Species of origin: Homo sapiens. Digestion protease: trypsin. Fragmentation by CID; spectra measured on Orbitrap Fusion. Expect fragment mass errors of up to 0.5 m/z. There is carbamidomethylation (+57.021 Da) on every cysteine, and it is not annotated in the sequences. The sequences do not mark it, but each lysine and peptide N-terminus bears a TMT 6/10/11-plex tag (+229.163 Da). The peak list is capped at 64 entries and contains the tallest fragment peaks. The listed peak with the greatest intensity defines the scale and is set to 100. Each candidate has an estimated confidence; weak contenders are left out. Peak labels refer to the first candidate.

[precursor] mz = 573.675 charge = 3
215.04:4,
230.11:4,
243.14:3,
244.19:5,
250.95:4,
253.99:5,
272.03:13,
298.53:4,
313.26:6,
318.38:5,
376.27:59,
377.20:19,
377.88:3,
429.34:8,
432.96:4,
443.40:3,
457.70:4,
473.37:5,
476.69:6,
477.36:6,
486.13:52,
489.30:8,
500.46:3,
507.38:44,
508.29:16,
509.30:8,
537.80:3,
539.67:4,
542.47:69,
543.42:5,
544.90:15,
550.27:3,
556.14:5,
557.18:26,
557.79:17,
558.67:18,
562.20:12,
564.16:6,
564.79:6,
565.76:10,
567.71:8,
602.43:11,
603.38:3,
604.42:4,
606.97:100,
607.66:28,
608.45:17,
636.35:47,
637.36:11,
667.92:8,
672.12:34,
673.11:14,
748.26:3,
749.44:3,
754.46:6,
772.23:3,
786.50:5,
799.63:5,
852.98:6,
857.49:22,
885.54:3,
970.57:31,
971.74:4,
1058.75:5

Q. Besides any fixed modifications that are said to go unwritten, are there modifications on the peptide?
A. No.

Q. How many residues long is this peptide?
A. Residues: 11.

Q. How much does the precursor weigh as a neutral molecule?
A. First m/z − 1.00728, then × 3: 1718.003 Da.

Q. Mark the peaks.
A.
y1 +K	376.27
y2 +M	507.38
y3 +E	636.35
b5	786.50
b6 +A	857.49
b6 2+	429.34
b7 +L	970.57
b7 2+	486.13
b8 2+ +L	542.47
b9 2+ +E	606.97
b10 2+ +M	672.12
y2-H2O	489.30
a2	443.40
y1 isotope	377.20
y2 isotope	508.29
y3 isotope	637.36
b7 isotope	971.74

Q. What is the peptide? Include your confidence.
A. LQSLDALLEMK
Reliability: 99%
Other candidates: none close

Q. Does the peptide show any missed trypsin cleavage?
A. None present.